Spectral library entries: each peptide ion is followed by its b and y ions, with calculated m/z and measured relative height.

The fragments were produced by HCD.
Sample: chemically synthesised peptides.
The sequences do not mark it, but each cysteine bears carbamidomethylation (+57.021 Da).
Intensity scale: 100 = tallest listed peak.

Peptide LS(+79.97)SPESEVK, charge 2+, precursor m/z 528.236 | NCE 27
mass=147.11, height=21 (y1)
mass=246.18, height=34 (y2)
mass=281.09, height=30 (b2)
mass=344.68, height=69 (y6++)
mass=368.12, height=3 (b3)
mass=375.22, height=4 (y3)
mass=388.20, height=9 (y7++)
mass=462.26, height=23 (y4)
mass=591.30, height=12 (y5)
mass=688.35, height=100 (y6)
mass=775.38, height=60 (y7)
mass=942.38, height=27 (y8)

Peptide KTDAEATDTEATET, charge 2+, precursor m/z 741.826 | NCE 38
mass=120.07, height=90 (y1)
mass=230.15, height=20 (b2)
mass=249.11, height=30 (y2)
mass=345.18, height=40 (b3)
mass=350.16, height=20 (y3)
mass=359.17, height=5 (b7++)
mass=416.21, height=35 (b4)
mass=416.69, height=5 (b8++)
mass=467.21, height=30 (b9++)
mass=531.73, height=5 (b10++)
mass=545.26, height=75 (b5)
mass=616.29, height=85 (b6)
mass=682.30, height=5 (b13++)
mass=717.34, height=60 (b7)
mass=832.37, height=100 (b8)
mass=933.42, height=60 (b9)
mass=1062.46, height=60 (b10)
mass=1133.50, height=25 (b11)

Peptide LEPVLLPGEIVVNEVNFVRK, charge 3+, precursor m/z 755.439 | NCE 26
mass=147.11, height=1 (y1)
mass=243.13, height=17 (b2)
mass=303.21, height=1 (y2)
mass=340.19, height=2 (b3)
mass=439.26, height=2 (b4)
mass=503.28, height=2 (y8++)
mass=549.35, height=1 (y4)
mass=552.34, height=4 (b5)
mass=658.89, height=1 (y11++)
mass=663.39, height=2 (y5)
mass=665.42, height=3 (b6)
mass=751.92, height=3 (y13++)
mass=762.48, height=2 (b7)
mass=800.45, height=100 (y14++)
mass=819.50, height=2 (b8)
mass=856.99, height=29 (y15++)
mass=891.50, height=1 (y7)
mass=913.53, height=46 (y16++)
mass=963.06, height=8 (y17++)
mass=1005.55, height=4 (y8)
mass=1011.59, height=30 (y18++)
mass=1104.62, height=4 (y9)
mass=1203.68, height=2 (y10)
mass=1599.89, height=4 (y14)
mass=1601.91, height=3 (b15)

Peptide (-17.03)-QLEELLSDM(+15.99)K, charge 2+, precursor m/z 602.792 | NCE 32
mass=147.11, height=15 (y1)
mass=225.12, height=25 (b2)
mass=294.15, height=34 (y2)
mass=305.15, height=2 (y5++)
mass=354.17, height=58 (b3)
mass=409.18, height=15 (y3)
mass=483.21, height=77 (b4)
mass=496.21, height=100 (y4)
mass=596.29, height=17 (b5)
mass=609.29, height=69 (y5)
mass=722.38, height=35 (y6)
mass=851.42, height=14 (y7)
mass=980.46, height=3 (y8)
mass=1058.47, height=2 (b9)

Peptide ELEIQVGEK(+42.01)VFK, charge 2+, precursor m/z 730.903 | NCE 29
mass=147.11, height=7 (y1)
mass=243.13, height=32 (b2)
mass=294.18, height=16 (y2)
mass=372.18, height=49 (b3)
mass=375.21, height=1 (y6++)
mass=393.25, height=7 (y3)
mass=485.26, height=7 (b4)
mass=488.78, height=5 (y8++)
mass=545.32, height=4 (y9++)
mass=563.36, height=11 (y4)
mass=584.32, height=2 (b10++)
mass=613.32, height=5 (b5)
mass=692.40, height=7 (y5)
mass=712.39, height=6 (b6)
mass=749.42, height=100 (y6)
mass=848.49, height=74 (y7)
mass=976.55, height=66 (y8)
mass=1068.56, height=1 (b9)
mass=1089.63, height=41 (y9)
mass=1218.67, height=24 (y10)

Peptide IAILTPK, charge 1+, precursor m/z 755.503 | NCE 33
mass=147.11, height=9 (y1)
mass=185.13, height=28 (b2)
mass=244.17, height=100 (y2)
mass=298.21, height=74 (b3)
mass=345.21, height=46 (y3)
mass=411.30, height=24 (b4)
mass=458.30, height=16 (y4)
mass=512.34, height=21 (b5)
mass=571.38, height=8 (y5)
mass=642.42, height=5 (y6)

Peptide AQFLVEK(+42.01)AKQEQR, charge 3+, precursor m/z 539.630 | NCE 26
mass=200.10, height=16 (b2)
mass=303.18, height=2 (y2)
mass=347.17, height=3 (b3)
mass=465.26, height=2 (b8++)
mass=529.78, height=6 (y8++)
mass=560.28, height=2 (y4)
mass=579.32, height=17 (y9++)
mass=635.86, height=24 (y10++)
mass=688.37, height=1 (y5)
mass=709.39, height=100 (y11++)
mass=759.41, height=1 (y6)

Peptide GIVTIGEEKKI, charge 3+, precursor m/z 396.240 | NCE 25
mass=132.10, height=5 (y1)
mass=171.11, height=27 (b2)
mass=260.20, height=8 (y2)
mass=270.18, height=3 (b3)
mass=352.20, height=7 (y6++)
mass=371.23, height=2 (b4)
mass=388.29, height=6 (y3)
mass=408.74, height=33 (y7++)
mass=459.27, height=59 (y8++)
mass=464.26, height=3 (b9++)
mass=508.80, height=100 (y9++)
mass=517.33, height=4 (y4)
mass=646.38, height=3 (y5)
mass=703.40, height=44 (y6)
mass=816.48, height=22 (y7)
mass=917.53, height=8 (y8)

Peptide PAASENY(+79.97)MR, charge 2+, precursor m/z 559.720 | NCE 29
mass=169.10, height=50 (b2)
mass=175.12, height=8 (y1)
mass=240.13, height=29 (b3)
mass=306.16, height=3 (y2)
mass=327.17, height=5 (b4)
mass=440.16, height=4 (y6++)
mass=456.21, height=2 (b5)
mass=475.68, height=3 (y7++)
mass=511.19, height=3 (y8++)
mass=549.19, height=6 (y3)
mass=663.23, height=21 (y4)
mass=792.27, height=10 (y5)
mass=879.31, height=60 (y6)
mass=950.34, height=100 (y7)
mass=1021.38, height=62 (y8)